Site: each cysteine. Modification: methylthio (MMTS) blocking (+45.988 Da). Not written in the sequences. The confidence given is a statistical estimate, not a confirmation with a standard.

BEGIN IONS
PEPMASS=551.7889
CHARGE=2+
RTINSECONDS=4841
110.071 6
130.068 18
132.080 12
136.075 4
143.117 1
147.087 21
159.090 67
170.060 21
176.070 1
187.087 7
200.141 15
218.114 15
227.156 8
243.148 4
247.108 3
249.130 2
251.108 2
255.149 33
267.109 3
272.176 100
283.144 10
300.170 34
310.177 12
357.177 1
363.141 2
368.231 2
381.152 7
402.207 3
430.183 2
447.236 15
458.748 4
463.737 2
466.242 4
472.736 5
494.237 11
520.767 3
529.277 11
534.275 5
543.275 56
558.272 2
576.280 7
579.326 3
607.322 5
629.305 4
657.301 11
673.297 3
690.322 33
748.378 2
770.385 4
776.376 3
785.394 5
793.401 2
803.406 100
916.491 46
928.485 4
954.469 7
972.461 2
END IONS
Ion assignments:
m/z 310.18: y_2
m/z 447.24: y_3
m/z 576.28: y_4
m/z 690.32: y_5
m/z 803.41: y_6
m/z 402.21: y_6(2+)
m/z 916.49: y_7
m/z 458.75: y_7(2+)
m/z 300.17: b_2
m/z 793.40: b_6
m/z 558.27: y_4-H2O
m/z 673.30: y_5-NH3
m/z 785.39: y_6-H2O
m/z 776.38: b_6-NH3
m/z 272.18: a_2
m/z 543.28: parent-NH3(2+)
m/z 267.11: internal EH
m/z 357.18: internal INE
m/z 363.14: internal NEH-H2O
m/z 381.15: internal NEH
m/z 494.24: internal INEH
m/z 110.07: imm. H
m/z 136.08: imm. Y
m/z 159.09: imm. W
Suggested sequence: WLINEHYK
ID confidence: very high
Modified residues: none; Calculated mass: 1101.5607 Da; Error: +2.3 ppm; Intensity explained: 68%; Cleavages seen: 6 of 7; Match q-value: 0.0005; Protein: Metalloendopeptidase (HPBE_LOCUS16642, A0A183G4Z8); Species: Heligmosomoides polygyrus; Measured neutral mass: 1101.563 Da; Order taken from the database: Y7-K8

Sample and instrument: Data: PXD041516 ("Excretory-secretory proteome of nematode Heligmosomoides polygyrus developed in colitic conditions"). organism=Heligmosomoides polygyrus bakeri. Protease used: trypsin. Which instrument? LTQ Orbitrap Elite.